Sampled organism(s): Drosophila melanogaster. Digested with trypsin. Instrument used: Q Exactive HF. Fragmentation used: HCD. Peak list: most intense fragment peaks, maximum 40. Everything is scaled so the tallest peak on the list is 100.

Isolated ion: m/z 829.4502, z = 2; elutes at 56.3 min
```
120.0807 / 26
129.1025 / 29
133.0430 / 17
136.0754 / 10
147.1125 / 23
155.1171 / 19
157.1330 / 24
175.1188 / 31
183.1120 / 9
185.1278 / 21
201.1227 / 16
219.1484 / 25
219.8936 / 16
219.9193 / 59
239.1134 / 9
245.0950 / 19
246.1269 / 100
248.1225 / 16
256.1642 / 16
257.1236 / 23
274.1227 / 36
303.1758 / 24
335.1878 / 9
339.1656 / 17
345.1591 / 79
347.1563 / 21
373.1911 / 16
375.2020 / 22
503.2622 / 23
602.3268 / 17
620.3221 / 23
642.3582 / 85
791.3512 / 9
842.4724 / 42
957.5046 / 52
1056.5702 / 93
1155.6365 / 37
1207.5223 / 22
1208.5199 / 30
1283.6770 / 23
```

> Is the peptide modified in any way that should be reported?
None to report.

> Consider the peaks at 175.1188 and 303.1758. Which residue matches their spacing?
For a gap of 128.0570, the match is glutamine (Q), with residue mass 128.0586.

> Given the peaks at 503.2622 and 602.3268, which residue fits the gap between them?
Peak-to-peak difference 99.0646; matches valine (V), residue mass 99.0684.

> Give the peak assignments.
1056.5702  y9
642.3582  y5
957.5046  y8
842.4724  y7
1155.6365  y10
175.1188  y1
120.0807  imm(F)
219.1484  a2
303.1758  y2
503.2622  b4
1283.6770  y11
257.1236  int QQ
375.2020  b3
602.3268  b5
201.1227  int TV
183.1120  int TV-H2O

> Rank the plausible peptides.
* FVQQVVDTVPLEQR (99%)

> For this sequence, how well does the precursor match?
Referenced to the computed m/z of 829.4490, the error is +1.4 ppm.

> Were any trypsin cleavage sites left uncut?
Missed sites: 0.

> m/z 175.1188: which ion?
The ion y1 gives the peak at m/z 175.1188; it corresponds to the last residue (R), charge 1+.

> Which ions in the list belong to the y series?
y1, y2, y5, y7, y8, y9, y10 and y11.